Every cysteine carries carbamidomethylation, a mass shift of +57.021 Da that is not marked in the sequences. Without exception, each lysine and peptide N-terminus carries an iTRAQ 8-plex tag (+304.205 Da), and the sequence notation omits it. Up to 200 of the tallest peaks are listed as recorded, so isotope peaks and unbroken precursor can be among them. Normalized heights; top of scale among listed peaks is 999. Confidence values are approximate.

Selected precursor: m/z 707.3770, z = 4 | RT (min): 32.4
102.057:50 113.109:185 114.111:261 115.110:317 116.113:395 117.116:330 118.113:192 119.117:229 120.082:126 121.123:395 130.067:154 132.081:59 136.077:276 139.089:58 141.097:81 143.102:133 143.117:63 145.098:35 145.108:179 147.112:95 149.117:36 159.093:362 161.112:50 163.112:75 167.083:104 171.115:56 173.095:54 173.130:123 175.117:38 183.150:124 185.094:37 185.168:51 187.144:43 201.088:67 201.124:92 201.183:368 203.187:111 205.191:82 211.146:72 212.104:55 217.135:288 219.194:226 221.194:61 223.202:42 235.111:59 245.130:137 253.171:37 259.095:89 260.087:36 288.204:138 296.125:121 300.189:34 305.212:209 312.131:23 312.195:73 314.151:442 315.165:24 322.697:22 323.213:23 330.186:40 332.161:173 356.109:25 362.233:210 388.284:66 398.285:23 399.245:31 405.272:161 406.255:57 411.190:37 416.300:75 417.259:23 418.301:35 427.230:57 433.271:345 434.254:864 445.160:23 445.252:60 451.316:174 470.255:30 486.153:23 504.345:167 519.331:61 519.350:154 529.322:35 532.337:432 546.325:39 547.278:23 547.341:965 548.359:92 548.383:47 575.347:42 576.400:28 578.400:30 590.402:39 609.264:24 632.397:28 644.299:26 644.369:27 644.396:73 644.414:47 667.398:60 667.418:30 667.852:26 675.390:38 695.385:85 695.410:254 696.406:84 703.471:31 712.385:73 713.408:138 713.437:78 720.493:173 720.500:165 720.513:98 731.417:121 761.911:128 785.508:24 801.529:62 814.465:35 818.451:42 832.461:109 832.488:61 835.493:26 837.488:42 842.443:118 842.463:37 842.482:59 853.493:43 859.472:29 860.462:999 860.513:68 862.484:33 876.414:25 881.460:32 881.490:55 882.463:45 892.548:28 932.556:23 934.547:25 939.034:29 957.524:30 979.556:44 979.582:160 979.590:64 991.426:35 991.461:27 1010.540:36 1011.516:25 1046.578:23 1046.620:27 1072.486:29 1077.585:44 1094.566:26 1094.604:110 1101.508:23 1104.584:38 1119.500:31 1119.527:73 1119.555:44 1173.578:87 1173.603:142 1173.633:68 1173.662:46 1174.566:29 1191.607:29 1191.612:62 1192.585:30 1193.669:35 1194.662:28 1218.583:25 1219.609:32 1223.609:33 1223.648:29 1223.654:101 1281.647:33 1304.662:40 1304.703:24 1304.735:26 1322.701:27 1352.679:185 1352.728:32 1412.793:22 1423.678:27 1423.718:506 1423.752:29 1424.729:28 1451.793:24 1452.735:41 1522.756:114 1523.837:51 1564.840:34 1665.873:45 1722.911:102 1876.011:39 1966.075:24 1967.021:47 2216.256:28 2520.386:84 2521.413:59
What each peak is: reporter ion = 113.109, reporter ion = 114.111, reporter ion = 115.110, reporter ion = 116.113, reporter ion = 117.116, reporter ion = 118.113, reporter ion = 119.117, reporter ion = 121.123, internal DSG = 260.087, internal SLV = 300.189, intact tag = 305.212, internal PFS-H2O = 314.151, internal PFS = 332.161, a1 = 406.255, b1 = 434.254, y1 = 451.316, a2 = 519.350, b2-H2O = 529.322, b2 = 547.341, b3 = 644.396, y9-H2O²⁺ = 667.852, y3-NH3 = 703.471, b4-H2O = 713.408, y3 = 720.500, b4 = 731.417, y11²⁺ = 761.911, y12²⁺ = 818.451, b5-H2O = 842.443, b5 = 860.462, y5 = 892.548, b6 = 957.524, y6 = 979.582, y7-NH3 = 1077.585, y7 = 1094.604, b7 = 1104.584, b8-H2O = 1173.603, b8 = 1191.612, y8 = 1223.654, b9 = 1304.703, y9 = 1352.679, y10 = 1423.718, y10 isotope = 1424.729, y13 = 1722.911, y15 = 1967.021
Sequence: ELPSEPFSLVAEEDSGDLRK
Estimated probability: 99%
Modified residues: only the fixed ones
Chemical formula: C110[13C]14H200N30[15N]2O42
Theoretical neutral mass: 2825.4908 Da
Precursor mass error: -4.2 ppm
Backbone bonds with an ion: 17 of 19
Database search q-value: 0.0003
Protein's organism: Arachis hypogaea
Observed mass: 2825.479 Da
Order not shown by the fragments: G16-D17, L18-R19

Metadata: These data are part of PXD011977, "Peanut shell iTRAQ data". Sample source (organism): Arachis hypogaea. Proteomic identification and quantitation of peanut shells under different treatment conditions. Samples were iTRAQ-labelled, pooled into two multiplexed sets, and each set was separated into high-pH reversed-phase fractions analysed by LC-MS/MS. Conditions of this sample: run type: fraction series; material: shell; extract: high-pH reversed-phase peptide fraction; itraq channels: mixed treatment conditions. Enzyme: trypsin. The experiment used TripleTOF 5600 as its mass spectrometer.